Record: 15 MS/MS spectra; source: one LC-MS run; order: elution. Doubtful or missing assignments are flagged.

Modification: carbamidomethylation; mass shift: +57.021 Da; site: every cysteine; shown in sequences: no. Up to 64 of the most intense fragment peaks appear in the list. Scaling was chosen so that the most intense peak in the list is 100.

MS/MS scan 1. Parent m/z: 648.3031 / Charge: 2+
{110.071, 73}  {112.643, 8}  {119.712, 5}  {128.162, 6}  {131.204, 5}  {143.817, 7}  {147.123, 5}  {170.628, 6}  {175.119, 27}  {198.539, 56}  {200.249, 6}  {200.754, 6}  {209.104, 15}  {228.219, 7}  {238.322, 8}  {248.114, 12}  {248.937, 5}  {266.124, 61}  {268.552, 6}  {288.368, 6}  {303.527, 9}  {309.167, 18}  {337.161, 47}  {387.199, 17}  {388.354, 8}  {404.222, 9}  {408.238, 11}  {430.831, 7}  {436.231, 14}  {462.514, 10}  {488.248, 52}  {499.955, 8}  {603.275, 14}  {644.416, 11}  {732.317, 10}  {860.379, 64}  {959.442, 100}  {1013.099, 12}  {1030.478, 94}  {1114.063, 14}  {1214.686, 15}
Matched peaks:
* 175.119 = y1+
* 387.199 = y3+
* 488.248 = y4+
* 603.275 = y5+
* 732.317 = y6+
* 860.379 = y7+
* 959.442 = y8+
* 1030.478 = y9+
* 266.124 = b3+
* 337.161 = b4+
* 436.231 = b5+
* 248.114 = b3-H2O+
* 309.167 = a4+
* 408.238 = a5+
* 209.104 = internal HA
* 110.071 = immonium H
Interpretation: AGHAVQEDTPDR
Probability: 99%
Precursor mass error: +1.1 ppm; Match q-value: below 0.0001

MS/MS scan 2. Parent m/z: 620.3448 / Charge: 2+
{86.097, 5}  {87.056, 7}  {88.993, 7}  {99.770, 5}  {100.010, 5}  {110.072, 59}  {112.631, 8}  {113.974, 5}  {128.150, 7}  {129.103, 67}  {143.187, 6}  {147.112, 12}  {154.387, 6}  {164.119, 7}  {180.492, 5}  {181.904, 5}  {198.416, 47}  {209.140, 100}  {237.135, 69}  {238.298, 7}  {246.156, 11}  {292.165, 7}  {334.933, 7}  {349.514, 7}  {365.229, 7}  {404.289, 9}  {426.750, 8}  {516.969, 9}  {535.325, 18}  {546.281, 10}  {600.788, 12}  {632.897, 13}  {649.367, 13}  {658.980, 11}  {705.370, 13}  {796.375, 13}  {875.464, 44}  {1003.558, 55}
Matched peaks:
* 147.112 = y1+
* 535.325 = y4+
* 649.367 = y5+
* 875.464 = y7+
* 1003.558 = y8+
* 237.135 = b2+
* 365.229 = b3+
* 705.370 = b6+
* 129.103 = y1-H2O+
* 209.140 = a2+
* 292.165 = internal YK
* 87.056 = immonium N
* 110.072 = immonium H
Interpretation: HVKPENPYKK
Probability: 99%
Precursor mass error: -1.7 ppm; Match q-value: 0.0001

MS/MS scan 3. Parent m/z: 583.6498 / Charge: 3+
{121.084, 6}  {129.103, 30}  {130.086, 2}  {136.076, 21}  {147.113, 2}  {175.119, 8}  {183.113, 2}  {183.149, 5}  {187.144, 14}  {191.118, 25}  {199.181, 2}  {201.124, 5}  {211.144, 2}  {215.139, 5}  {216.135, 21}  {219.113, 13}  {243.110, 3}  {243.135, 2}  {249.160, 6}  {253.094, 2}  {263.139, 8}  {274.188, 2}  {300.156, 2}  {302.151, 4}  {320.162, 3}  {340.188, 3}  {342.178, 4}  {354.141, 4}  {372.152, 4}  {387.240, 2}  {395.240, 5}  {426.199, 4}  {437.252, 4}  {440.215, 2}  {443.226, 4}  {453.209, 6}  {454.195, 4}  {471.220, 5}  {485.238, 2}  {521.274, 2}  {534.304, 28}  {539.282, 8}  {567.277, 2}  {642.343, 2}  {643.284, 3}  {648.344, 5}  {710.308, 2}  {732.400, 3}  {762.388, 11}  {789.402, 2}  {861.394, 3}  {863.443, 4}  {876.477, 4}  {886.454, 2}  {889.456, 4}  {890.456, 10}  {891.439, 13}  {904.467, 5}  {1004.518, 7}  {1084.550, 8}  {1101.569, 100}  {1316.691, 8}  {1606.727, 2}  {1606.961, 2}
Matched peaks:
* 175.119 = y1+
* 274.188 = y2+
* 437.252 = y3+
* 534.304 = y4+
* 648.344 = y5+
* 762.388 = y6+
* 891.439 = y7+
* 1004.518 = y8+
* 1101.569 = y9+
* 1316.691 = y11+
* 219.113 = b2+
* 320.162 = b3+
* 302.151 = b3-H2O+
* 191.118 = a2+
* 183.113 = internal IS-H2O
* 183.149 = internal PL-CO
* 187.144 = internal TI-CO
* 201.124 = internal IS
* 211.144 = internal PL
* 215.139 = internal TI
* 216.135 = internal SK
* 243.135 = internal LE
* 263.139 = internal YV
* 340.188 = internal PLE
* 471.220 = internal LENN
* 136.076 = immonium Y
Interpretation: FATISKPLENNPYVR
Probability: 99%
Precursor mass error: +1.1 ppm; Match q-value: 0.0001

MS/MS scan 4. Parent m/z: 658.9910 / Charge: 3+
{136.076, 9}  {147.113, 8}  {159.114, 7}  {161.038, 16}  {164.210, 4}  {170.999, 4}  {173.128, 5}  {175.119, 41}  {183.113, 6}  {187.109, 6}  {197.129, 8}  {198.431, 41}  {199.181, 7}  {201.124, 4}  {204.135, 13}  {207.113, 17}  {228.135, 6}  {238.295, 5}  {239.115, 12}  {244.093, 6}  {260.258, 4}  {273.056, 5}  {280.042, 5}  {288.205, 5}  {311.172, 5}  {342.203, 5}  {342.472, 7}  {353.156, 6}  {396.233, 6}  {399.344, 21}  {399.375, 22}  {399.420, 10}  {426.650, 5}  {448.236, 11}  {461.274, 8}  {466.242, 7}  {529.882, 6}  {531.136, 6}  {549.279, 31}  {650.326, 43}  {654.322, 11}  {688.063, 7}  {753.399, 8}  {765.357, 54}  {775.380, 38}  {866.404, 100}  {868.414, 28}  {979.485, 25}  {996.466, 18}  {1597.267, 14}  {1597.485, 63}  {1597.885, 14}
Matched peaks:
* 175.119 = y1+
* 288.205 = y2+
* 448.236 = y3+
* 549.279 = y4+
* 650.326 = y5+
* 765.357 = y6+
* 866.404 = y7+
* 979.485 = y8+
* 239.115 = b2+
* 353.156 = b3+
* 466.242 = b4+
* 654.322 = b6+
* 753.399 = b7+
* 868.414 = b8+
* 996.466 = b9+
* 159.114 = internal SV-CO
* 187.109 = internal SV
* 228.135 = internal NL
* 244.093 = internal DQ
Interpretation: THNLTSVDQLTDTTCLR
Probability: 99%
Precursor mass error: +1.8 ppm; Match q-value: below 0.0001

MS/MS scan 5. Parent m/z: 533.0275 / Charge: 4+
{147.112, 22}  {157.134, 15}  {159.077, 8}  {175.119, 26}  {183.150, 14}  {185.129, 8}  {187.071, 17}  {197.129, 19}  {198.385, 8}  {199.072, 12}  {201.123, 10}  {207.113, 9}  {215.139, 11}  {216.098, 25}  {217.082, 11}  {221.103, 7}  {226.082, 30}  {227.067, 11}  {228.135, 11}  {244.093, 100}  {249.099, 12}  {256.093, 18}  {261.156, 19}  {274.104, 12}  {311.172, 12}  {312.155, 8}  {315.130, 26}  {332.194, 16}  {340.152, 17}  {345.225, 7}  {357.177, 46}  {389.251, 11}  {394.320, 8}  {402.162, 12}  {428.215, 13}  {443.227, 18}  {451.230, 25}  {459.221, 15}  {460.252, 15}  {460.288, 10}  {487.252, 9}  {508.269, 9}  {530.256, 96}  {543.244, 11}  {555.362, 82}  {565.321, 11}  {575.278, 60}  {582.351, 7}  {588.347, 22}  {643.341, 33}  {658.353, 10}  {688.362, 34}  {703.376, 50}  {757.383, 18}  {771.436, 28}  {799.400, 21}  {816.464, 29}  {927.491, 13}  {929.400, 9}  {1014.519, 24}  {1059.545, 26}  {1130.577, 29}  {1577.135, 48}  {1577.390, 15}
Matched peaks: none made
Interpretation: unknown

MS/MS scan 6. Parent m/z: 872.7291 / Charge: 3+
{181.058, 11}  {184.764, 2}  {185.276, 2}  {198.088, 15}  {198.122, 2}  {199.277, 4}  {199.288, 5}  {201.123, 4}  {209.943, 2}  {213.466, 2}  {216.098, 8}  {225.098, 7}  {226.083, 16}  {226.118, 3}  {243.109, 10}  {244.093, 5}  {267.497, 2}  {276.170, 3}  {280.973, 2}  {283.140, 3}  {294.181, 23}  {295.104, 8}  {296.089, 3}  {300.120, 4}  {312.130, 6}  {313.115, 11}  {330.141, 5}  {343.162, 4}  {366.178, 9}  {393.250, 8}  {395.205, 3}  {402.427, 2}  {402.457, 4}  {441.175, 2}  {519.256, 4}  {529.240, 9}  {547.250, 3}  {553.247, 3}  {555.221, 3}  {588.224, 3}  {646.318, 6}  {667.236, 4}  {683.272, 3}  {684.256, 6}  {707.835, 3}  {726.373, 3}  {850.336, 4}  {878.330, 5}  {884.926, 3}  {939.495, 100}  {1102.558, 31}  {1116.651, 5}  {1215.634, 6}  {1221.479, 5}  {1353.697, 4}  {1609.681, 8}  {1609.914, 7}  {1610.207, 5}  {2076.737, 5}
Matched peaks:
* 294.181 = y2+
* 393.250 = y3+
* 939.495 = y9+
* 1102.558 = y10+
* 1215.634 = y11+
* 243.109 = b2+
* 330.141 = b3+
* 276.170 = y2-H2O+
* 225.098 = b2-H2O+
* 226.083 = b2-NH3+
* 312.130 = b3-H2O+
* 313.115 = b3-NH3+
* 441.175 = b4-NH3+
* 555.221 = b5-NH3+
* 683.272 = b6-H2O+
* 684.256 = b6-NH3+
* 198.088 = internal SQ-H2O
* 216.098 = internal SQ
* 226.118 = internal PGA
* 244.093 = internal NE
* 283.140 = internal PGAG
* 343.162 = internal NEV
* 395.205 = internal GSHL
* 547.250 = internal PGAGTY
Interpretation: QNSQNEVCCGSHLYPGAGTYVFK
Probability: 90%
Precursor mass error: +4.6 ppm; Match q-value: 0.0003

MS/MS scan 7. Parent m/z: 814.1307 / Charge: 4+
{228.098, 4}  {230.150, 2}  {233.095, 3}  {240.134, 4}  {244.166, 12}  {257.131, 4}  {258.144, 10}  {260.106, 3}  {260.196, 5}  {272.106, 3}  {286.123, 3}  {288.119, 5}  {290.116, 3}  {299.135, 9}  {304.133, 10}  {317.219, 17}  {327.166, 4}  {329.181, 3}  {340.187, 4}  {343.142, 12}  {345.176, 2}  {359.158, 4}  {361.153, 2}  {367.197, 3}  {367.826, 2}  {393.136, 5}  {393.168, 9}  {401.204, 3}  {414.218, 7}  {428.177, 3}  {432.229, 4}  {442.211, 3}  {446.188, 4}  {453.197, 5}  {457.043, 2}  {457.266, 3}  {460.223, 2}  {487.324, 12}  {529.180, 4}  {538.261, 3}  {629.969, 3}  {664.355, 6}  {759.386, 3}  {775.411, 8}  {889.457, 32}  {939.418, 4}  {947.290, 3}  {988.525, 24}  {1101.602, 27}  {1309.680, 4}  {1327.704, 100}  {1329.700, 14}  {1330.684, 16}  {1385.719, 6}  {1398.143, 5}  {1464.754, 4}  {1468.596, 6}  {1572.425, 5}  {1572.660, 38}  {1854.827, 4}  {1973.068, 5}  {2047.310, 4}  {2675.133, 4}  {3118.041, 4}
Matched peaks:
* 260.196 = y2+
* 317.219 = y3+
* 487.324 = y5+
* 244.166 = y5++
* 775.411 = y7+
* 889.457 = y8+
* 988.525 = y9+
* 1101.602 = y10+
* 1327.704 = y12+
* 664.355 = y12++
* 1464.754 = y13+
* 304.133 = b3+
* 361.153 = b4+
* 460.223 = b5+
* 1309.680 = y12-H2O+
* 286.123 = b3-H2O+
* 343.142 = b4-H2O+
* 442.211 = b5-H2O+
* 432.229 = a5+
* 233.095 = internal MT
* 240.134 = internal TGV-H2O
* 258.144 = internal TGV
* 272.106 = internal MTG-H2O
* 288.119 = internal SAE
* 290.116 = internal MTG
* 340.187 = internal PEL
* 345.176 = internal TGVS
* 359.158 = internal ASAE
* 401.204 = internal SAEL
Interpretation: AMTGVSASAELENHCSGSHPELVNCQGLGLK
Probability: 90%
Precursor mass error: -0.8 ppm; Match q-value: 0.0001

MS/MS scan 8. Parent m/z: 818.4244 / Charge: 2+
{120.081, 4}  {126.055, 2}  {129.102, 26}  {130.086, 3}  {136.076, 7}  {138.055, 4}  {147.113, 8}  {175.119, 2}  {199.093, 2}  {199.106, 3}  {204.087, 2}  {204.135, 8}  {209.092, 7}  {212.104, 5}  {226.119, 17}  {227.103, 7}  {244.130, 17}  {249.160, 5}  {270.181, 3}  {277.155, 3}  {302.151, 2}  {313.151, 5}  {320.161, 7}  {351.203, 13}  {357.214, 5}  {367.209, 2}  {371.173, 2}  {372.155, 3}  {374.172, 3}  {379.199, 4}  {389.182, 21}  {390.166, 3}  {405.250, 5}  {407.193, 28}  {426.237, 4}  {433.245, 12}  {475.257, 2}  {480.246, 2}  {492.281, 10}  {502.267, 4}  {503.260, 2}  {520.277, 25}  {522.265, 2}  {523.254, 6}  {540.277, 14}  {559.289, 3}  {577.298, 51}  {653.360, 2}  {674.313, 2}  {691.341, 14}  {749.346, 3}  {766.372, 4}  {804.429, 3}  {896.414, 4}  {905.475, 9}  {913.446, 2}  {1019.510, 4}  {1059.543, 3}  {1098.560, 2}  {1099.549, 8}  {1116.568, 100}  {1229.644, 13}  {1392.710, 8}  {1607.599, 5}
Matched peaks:
* 147.113 = y1+
* 204.135 = y2+
* 351.203 = y3+
* 480.246 = y4+
* 577.298 = y5+
* 691.341 = y6+
* 804.429 = y7+
* 905.475 = y8+
* 1019.510 = y9+
* 1116.568 = y10+
* 1229.644 = y11+
* 1392.710 = y12+
* 244.130 = b2+
* 407.193 = b3+
* 520.277 = b4+
* 1059.543 = b9+
* 129.102 = y1-H2O+
* 130.086 = y1-NH3+
* 559.289 = y5-H2O+
* 674.313 = y6-NH3+
* 1098.560 = y10-H2O+
* 1099.549 = y10-NH3+
* 226.119 = b2-H2O+
* 227.103 = b2-NH3+
* 389.182 = b3-H2O+
* 390.166 = b3-NH3+
* 502.267 = b4-H2O+
* 379.199 = a3+
* 492.281 = a4+
* 212.104 = internal PN
* 249.160 = internal YL-CO
* 277.155 = internal YL
* 313.151 = internal PNT
* 374.172 = internal PEF
* 405.250 = internal KYL
* 426.237 = internal LPNT
* 540.277 = internal PNTLN
* 120.081 = immonium F
* 136.076 = immonium Y
Interpretation: DKYLPNTLNPEFGK
Probability: 99%
Precursor mass error: +2.3 ppm; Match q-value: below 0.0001

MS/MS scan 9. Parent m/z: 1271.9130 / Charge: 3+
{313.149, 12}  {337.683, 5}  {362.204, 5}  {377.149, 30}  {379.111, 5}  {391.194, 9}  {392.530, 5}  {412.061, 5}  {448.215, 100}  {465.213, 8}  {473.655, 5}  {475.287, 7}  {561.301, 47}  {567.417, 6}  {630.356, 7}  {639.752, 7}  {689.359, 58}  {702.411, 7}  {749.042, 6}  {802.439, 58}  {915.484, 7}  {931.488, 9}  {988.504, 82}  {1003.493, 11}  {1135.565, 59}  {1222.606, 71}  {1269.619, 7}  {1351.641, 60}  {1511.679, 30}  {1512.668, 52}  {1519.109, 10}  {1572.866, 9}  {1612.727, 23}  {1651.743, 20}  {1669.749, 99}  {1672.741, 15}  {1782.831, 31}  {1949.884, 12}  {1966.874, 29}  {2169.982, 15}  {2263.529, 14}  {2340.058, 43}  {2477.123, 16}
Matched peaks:
* 391.194 = y3+
* 448.215 = y4+
* 561.301 = y5+
* 689.359 = y6+
* 802.439 = y7+
* 931.488 = y8+
* 988.504 = y9+
* 1135.565 = y10+
* 1222.606 = y11+
* 1351.641 = y12+
* 1511.679 = y13+
* 1612.727 = y14+
* 1669.749 = y15+
* 1782.831 = y16+
* 2169.982 = y20+
* 2340.058 = y22+
* 2477.123 = y23+
* 377.149 = b3+
* 1651.743 = y15-H2O+
* 1949.884 = y18-H2O+
* 313.149 = b3-CH4SO+
* 379.111 = internal M[+15.9949]AC
Interpretation: TQM[+15.9949]ACGGSVQTTVHGLSDNALGTCESFGEIQIGSER
Probability: 99%
Precursor mass error: +3.5 ppm; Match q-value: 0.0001

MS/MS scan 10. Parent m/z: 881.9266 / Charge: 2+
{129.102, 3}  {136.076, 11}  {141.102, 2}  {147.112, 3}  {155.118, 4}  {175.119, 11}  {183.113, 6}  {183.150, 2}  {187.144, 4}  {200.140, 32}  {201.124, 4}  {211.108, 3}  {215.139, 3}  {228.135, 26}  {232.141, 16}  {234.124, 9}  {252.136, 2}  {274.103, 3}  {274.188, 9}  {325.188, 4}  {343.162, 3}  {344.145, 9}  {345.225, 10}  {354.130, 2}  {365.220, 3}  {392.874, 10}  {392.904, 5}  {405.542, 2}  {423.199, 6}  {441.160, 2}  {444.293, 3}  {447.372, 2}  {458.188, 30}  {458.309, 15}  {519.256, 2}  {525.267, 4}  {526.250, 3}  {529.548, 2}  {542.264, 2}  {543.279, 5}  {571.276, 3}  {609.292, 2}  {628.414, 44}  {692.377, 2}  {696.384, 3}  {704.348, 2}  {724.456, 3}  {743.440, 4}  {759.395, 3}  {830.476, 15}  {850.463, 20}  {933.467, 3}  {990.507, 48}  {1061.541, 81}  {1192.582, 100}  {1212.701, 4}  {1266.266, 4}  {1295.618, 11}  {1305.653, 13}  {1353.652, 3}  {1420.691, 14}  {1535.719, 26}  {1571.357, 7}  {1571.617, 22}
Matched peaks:
* 175.119 = y1+
* 232.141 = y2+
* 345.225 = y3+
* 458.309 = y4+
* 628.414 = y6+
* 743.440 = y7+
* 830.476 = y8+
* 990.507 = y9+
* 1061.541 = y10+
* 1192.582 = y11+
* 1420.691 = y13+
* 1535.719 = y14+
* 228.135 = b2+
* 343.162 = b3+
* 458.188 = b4+
* 571.276 = b5+
* 211.108 = b2-NH3+
* 441.160 = b4-NH3+
* 200.140 = a2+
* 543.279 = a5+
* 344.145 = internal LDD
Interpretation: NLDDIMACSDGIIIGR
Probability: 99%
Precursor mass error: -0.2 ppm; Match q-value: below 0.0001

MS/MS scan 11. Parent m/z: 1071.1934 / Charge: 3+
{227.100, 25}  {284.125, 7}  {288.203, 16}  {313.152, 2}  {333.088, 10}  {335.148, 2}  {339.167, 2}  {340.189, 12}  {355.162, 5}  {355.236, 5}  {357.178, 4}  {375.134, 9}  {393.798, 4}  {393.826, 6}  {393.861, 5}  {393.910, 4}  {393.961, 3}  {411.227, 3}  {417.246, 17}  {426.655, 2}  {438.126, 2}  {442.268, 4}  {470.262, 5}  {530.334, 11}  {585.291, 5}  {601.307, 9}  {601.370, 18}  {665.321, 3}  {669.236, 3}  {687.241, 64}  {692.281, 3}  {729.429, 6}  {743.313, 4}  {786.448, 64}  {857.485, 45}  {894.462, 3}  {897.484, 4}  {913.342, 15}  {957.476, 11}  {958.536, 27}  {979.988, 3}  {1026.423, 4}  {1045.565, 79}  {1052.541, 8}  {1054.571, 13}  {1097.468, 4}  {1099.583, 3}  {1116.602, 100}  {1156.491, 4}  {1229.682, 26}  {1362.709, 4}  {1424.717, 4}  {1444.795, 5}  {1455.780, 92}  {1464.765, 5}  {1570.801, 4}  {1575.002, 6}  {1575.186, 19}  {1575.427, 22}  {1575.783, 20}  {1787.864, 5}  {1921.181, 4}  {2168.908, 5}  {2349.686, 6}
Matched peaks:
* 288.203 = y2+
* 417.246 = y3+
* 530.334 = y4+
* 601.370 = y5+
* 729.429 = y6+
* 786.448 = y7+
* 857.485 = y8+
* 958.536 = y9+
* 1045.565 = y10+
* 1116.602 = y11+
* 1229.682 = y12+
* 1455.780 = y14+
* 1570.801 = y15+
* 1787.864 = y17+
* 355.236 = b3+
* 601.307 = b5+
* 957.476 = b9+
* 1424.717 = b14+
* 1099.583 = y11-NH3+
* 1052.541 = b10-H2O+
* 284.125 = internal PDA
* 333.088 = internal CGD
* 340.189 = internal PEI
* 355.162 = internal PDAA
* 357.178 = internal PTTG
* 375.134 = internal QMD
* 411.227 = internal PEIA
* 470.262 = internal PTTGI
Interpretation: LLQMDPTTGIPDAACGDPEIASTAGQAIELR
Probability: 98%
Precursor mass error: +1.5 ppm; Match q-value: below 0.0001

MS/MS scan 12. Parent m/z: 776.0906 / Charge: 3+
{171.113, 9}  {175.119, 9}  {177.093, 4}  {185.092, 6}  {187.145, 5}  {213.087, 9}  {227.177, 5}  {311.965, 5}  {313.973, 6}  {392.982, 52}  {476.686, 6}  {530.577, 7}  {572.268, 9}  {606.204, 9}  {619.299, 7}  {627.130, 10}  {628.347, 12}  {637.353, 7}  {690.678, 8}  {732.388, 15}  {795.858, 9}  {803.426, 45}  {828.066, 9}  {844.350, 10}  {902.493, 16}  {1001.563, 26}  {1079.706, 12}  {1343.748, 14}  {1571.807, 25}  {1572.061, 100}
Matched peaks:
* 619.299 = y5+
* 732.388 = y6+
* 803.426 = y7+
* 902.493 = y8+
* 1001.563 = y9+
* 171.113 = b2+
* 572.268 = b6+
Interpretation: AVETGNPELITTVVVALQEQSK
Probability: 90%
Precursor mass error: +3.1 ppm; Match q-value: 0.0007

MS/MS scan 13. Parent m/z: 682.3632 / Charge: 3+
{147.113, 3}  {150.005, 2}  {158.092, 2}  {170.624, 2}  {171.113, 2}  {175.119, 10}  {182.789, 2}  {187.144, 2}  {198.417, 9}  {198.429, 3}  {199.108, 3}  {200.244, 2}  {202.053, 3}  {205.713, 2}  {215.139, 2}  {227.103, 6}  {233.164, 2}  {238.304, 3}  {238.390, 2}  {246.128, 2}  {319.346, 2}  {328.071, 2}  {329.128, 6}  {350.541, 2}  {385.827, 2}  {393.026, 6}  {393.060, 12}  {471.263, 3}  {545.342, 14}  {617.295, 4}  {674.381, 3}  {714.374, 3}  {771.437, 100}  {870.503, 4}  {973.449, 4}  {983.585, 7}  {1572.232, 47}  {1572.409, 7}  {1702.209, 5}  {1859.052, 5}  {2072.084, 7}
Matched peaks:
* 175.119 = y1+
* 545.342 = y5+
* 674.381 = y6+
* 771.437 = y7+
* 870.503 = y8+
* 983.585 = y9+
* 617.295 = b6+
* 158.092 = y1-NH3+
* 171.113 = internal GL
* 187.144 = internal TL-CO
* 199.108 = internal PE-CO
* 215.139 = internal TL
* 227.103 = internal PE
Interpretation: AM[+15.9949]GLDIVNMTLVPEVSLAR
Probability: 90%
Precursor mass error: -0.9 ppm; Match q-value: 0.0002

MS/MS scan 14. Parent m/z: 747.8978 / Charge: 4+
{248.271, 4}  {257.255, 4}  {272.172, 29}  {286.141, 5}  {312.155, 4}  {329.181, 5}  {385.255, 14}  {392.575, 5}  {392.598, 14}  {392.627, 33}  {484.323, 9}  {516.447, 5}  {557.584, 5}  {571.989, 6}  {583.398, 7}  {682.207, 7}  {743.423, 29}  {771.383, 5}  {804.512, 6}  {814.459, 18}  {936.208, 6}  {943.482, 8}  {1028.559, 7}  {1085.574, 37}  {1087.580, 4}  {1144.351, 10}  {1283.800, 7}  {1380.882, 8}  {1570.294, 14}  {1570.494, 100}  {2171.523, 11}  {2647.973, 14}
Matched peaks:
* 272.172 = y2+
* 385.255 = y3+
* 484.323 = y4+
* 583.398 = y5+
* 743.423 = y6+
* 814.459 = y7+
* 1028.559 = y9+
* 1085.574 = y10+
* 329.181 = b3+
* 312.155 = b3-NH3+
* 943.482 = b18-H2O++
* 286.141 = internal VEG
Interpretation: QVTTPFGKPSDTLVEGFVGDVACVVLPR
Probability: 90%
Precursor mass error: +6.5 ppm; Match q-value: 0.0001

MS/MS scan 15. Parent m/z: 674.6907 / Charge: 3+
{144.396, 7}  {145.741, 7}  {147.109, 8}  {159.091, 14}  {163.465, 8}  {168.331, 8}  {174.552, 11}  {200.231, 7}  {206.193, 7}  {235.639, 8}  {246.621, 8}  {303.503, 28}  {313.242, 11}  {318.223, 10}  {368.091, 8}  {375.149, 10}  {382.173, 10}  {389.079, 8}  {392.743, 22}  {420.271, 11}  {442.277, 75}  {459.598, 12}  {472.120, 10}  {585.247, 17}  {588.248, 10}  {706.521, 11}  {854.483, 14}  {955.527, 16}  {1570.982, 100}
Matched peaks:
* 442.277 = y4+
* 854.483 = y8+
* 955.527 = y9+
* 585.247 = b5+
* 375.149 = internal MGW
* 159.091 = immonium W
Interpretation: [-17.0265]-QVMGWIQQLTGQNIPLGR
Probability: 60%
Close rivals: none of these 40%

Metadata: In terms of species, the sample is from Schistosoma mansoni. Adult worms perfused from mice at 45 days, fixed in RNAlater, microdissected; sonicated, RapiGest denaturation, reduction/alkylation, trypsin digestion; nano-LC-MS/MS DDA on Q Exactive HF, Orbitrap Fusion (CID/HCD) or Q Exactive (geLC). Recorded for this sample: material: esophageal fragment; time: adult, 45 days after mouse infection. The protease used was trypsin.